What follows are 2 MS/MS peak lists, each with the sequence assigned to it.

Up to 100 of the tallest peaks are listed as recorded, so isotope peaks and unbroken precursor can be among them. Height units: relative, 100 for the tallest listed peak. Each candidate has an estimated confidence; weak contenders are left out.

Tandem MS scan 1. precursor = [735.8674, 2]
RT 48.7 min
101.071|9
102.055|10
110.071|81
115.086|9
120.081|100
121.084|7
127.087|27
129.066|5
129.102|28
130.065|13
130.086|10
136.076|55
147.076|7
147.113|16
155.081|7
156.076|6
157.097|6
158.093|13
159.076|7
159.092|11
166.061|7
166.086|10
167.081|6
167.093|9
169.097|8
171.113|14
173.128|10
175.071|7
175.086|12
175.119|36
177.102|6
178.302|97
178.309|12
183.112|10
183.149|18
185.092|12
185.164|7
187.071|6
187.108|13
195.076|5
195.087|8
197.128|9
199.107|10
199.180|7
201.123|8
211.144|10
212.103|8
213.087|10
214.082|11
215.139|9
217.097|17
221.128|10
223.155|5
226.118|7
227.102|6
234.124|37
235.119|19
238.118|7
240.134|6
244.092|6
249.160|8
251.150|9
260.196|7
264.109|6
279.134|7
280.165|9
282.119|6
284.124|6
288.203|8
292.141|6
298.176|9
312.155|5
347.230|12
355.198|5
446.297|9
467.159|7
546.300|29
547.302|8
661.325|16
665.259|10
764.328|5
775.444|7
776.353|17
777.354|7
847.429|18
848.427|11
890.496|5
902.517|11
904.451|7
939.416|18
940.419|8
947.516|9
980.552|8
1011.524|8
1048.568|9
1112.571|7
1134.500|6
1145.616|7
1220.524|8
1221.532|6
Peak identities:
| m/z | ion |
|---|---|
| 147.113 | y1 +K |
| 260.196 | y2 +I |
| 347.230 | y3 +S |
| 446.297 | y4 +V |
| 1011.524 | y9 |
| 1112.571 | y10 +T |
| 129.102 | y1-H2O |
| 130.086 | y1-NH3 |
| 890.496 | y8-CH4SO |
| 947.516 | y9-CH4SO |
| 1048.568 | y10-CH4SO |
| 1145.616 | y11-CH4SO |
| 234.124 | a2 |
| 120.081 | imm(F) |
| 121.084 | imm(F) M+1 |
Likeliest peptide: NFPTGFM[Oxidation]DVVSIK (confident)
Precursor error: -1.5 ppm

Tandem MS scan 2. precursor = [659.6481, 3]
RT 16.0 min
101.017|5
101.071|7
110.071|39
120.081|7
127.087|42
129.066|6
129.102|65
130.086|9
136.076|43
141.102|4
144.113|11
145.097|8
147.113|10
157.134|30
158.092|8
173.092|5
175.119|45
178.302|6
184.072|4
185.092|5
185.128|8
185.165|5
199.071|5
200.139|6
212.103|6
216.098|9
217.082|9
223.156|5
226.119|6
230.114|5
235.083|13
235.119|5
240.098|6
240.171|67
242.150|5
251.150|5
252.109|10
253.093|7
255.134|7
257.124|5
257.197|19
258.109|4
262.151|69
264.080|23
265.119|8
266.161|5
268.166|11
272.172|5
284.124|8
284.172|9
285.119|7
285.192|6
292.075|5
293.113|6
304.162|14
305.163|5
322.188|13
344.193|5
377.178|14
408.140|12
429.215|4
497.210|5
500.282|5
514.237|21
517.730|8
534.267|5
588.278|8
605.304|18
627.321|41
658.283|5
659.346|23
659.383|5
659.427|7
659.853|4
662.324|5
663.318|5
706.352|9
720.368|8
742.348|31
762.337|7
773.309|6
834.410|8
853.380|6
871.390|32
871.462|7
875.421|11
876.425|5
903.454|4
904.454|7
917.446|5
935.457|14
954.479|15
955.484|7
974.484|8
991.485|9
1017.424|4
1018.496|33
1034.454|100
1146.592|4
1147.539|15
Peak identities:
| m/z | ion |
|---|---|
| 147.113 | y1 +K |
| 284.172 | y2 +H |
| 534.267 | y4 +SY |
| 904.454 | y7 +LQE |
| 991.485 | y8 +S |
| 185.128 | b2 +AI |
| 242.150 | b3 +G |
| 129.102 | y1-H2O |
| 130.086 | y1-NH3 |
| 266.161 | y2-H2O |
| 157.134 | a2 |
| 101.071 | imm(Q) |
| 110.071 | imm(H) |
| 136.076 | imm(Y) |
Likeliest peptide: AIGSGSEGAQQSLQESYHK (fairly confident)
Precursor error: -0.5 ppm

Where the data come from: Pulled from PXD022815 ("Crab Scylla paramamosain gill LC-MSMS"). Sample organism: Scylla paramamosain. Label-free proteomics of mud crab gills to study responses to low (5 ppt) and high (33 ppt) salinity compared with 25 ppt control, after 6 hours and 10 days of exposure. Three individuals per group were sampled. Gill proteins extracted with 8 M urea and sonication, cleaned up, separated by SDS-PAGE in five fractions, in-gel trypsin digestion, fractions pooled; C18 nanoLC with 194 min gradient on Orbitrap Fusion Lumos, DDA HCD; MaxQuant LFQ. enzyme=trypsin. The fragmentation method was HCD, and the measurements were made on Orbitrap Fusion Lumos.